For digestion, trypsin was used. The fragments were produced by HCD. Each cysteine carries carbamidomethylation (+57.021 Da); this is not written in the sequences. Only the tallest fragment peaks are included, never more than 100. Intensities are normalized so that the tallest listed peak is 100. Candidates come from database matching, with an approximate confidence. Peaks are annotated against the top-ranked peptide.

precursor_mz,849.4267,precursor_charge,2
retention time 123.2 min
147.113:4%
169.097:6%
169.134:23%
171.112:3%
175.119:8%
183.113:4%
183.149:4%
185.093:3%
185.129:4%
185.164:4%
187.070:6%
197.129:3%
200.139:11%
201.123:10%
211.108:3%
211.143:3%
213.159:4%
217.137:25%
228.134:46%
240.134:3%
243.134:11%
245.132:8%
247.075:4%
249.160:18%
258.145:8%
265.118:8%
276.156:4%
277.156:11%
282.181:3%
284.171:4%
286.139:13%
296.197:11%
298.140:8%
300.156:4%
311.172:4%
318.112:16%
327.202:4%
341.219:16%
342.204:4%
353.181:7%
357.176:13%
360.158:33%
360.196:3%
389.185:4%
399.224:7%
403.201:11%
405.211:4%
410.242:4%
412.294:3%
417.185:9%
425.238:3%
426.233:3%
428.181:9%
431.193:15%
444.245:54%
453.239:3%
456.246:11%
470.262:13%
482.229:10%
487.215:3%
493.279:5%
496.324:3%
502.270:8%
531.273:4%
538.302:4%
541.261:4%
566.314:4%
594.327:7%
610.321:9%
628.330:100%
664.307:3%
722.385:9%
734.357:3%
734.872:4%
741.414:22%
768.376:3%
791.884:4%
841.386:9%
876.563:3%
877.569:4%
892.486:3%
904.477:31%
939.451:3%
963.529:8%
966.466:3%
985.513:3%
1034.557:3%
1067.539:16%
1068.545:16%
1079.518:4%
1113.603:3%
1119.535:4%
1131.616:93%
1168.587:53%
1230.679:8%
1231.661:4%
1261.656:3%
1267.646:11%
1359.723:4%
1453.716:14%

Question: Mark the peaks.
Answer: y1 147.113; y2 276.156; y4 444.245; y5 531.273; y6 628.330; y7 741.414; y8 904.477; y9 1067.539; y10 1168.587; y11 1267.646; y13 1453.716; b2 245.132; b3 360.158; b4 431.193; y2-H2O 258.145; y4-H2O 426.233; y6-H2O 610.321; a2 217.137; a4 403.201; DAV internal 286.139; PAE internal 298.140; MDA internal 318.112; PSPA internal 353.181; TYY internal 428.181; TYYL internal 541.261; y9 isotope 1068.545

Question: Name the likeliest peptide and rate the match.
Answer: LMDAVTYYLPSPAEK, firm, 99%